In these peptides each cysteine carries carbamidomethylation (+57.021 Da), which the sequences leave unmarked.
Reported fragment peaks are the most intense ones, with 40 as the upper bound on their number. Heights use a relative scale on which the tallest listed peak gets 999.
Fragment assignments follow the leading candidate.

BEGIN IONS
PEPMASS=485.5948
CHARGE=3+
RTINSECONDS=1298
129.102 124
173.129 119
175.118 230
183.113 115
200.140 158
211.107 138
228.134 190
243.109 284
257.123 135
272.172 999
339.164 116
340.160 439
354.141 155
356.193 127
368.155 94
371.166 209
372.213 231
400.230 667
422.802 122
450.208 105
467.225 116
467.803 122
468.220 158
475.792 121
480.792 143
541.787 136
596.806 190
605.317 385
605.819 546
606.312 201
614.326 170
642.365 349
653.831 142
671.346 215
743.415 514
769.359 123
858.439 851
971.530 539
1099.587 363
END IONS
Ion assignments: 175.118 -> y1 +R, 272.172 -> y2 +P, 400.230 -> y3 +Q, 642.365 -> y4 +K(gg), 743.415 -> y5 +T, 372.213 -> y5^2, 858.439 -> y6 +D, 971.530 -> y7 +L, 1099.587 -> y8 +Q, 614.326 -> y9^2 +Q, 671.346 -> y10^2 +N, 228.134 -> b2 +IN, 356.193 -> b3 +Q, 541.787 -> y8-NH3^2, 605.317 -> y9-H2O^2, 211.107 -> b2-NH3, 339.164 -> b3-NH3, 467.225 -> b4-NH3, 200.140 -> a2, 243.109 -> int NQ, 257.123 -> int QQ, 371.166 -> int NQQ, 605.819 -> y9-H2O^2 iso1
Peptide call: INQQLDTK(gg)QPR (prob. 0.99)
Mods: a diglycine remnant of ubiquitin on K8
Elemental formula: C60H103N21O21
Precursor error: -0.8 ppm
Share of listed intensity explained: 76%
Backbone bonds with an ion: 10 of 10
Measured neutral mass: 1453.763 Da

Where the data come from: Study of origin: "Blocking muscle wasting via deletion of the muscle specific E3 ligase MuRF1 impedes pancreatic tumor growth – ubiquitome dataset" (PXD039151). Origin (species): Mus musculus. Sample details: material: tibialis anterior muscle (pooled); extract: diGly (K-ε-GG) ubiquitin remnant peptide enrichment. Protein cleavage by trypsin. For these measurements the instrument was Orbitrap Fusion Lumos and fragmentation was done by HCD.